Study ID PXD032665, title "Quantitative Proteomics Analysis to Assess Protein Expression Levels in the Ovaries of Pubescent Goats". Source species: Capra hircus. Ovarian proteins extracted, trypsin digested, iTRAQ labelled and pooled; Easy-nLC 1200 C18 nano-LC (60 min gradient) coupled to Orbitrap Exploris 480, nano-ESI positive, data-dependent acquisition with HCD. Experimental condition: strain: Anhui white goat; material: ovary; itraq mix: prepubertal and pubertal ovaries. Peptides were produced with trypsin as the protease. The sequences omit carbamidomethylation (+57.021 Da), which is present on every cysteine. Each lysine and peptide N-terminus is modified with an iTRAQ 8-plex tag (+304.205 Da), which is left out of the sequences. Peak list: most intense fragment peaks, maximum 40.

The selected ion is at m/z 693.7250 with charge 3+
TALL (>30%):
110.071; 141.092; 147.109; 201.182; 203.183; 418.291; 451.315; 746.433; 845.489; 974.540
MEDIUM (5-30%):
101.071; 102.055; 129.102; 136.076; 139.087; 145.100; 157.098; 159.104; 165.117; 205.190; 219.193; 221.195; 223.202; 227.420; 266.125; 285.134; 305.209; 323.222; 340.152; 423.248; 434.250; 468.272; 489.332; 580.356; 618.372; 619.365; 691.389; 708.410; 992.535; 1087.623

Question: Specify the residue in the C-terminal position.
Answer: That is lysine (K).

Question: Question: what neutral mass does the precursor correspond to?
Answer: 2078.153 Da, obtained as 3 × (m/z − 1.00728).

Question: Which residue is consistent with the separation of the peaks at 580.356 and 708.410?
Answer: The difference is 128.054, which corresponds to glutamine (Q), residue mass 128.059.

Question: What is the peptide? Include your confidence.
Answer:
1. IAEQVEIFHQEK	99%

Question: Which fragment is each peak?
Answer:
451.315 y1
580.356 y2
708.410 y3
423.248 y4^2
992.535 y5
418.291 b1
489.332 b2
618.372 b3
746.433 b4
845.489 b5
974.540 b6
1087.623 b7
691.389 y3-NH3
285.134 int. FH
101.071 Q immonium
102.055 E immonium
110.071 H immonium
305.209 intact tag

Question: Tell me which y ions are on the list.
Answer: y1, y2, y3, y4 and y5.

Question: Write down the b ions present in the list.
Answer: b1, b2, b3, b4, b5, b6 and b7.

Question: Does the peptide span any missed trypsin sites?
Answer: None were missed.

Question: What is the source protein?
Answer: Catenin alpha-2 (A0A8C2NNG4), residues 315 to 326 (not unique: other genes encoding it, 2).